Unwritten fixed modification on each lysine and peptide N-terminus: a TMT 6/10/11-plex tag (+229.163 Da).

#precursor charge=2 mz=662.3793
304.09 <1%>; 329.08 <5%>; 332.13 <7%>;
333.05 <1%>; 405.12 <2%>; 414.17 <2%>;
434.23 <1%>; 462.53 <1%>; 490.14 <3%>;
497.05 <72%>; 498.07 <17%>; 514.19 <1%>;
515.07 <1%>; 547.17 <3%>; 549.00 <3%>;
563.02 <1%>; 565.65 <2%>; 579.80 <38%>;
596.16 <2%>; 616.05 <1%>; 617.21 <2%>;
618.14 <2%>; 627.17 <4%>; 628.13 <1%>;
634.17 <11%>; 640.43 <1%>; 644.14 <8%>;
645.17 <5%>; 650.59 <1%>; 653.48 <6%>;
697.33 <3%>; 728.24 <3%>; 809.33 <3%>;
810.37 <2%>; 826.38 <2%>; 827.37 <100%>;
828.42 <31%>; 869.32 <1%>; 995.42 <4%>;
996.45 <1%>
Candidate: NAVITVPAYF (99%)
Elemental formula: C61[13C]4H99N12[15N]O16 | Precursor error: +0.2 ppm | Matched intensity: 71% | Backbone bonds with an ion: 4 of 9 | Specificity: one end was not made by the enzyme | Stretches of unproven order: N1-I4, P7-A8, Y9-F10
Peak annotations: y2 = 329.08, y4 = 497.05, y5 = 596.16, y6 = 697.33, b4 = 627.17, b5 = 728.24, b6 = 827.37, b8 = 995.42, b6-H2O = 809.33, p-H2O^2+ = 653.48, y4 M+1 = 498.07, b4 M+1 = 628.13, b6 M+1 = 828.42, b8 M+1 = 996.45

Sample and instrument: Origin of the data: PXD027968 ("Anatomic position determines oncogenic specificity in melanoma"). The biological material was derived from Homo sapiens. Proteins were proteolysed with trypsin. Spectra from Orbitrap Fusion Lumos, fragmentation method CID. MS2 resolution: low (0.5 m/z tolerance).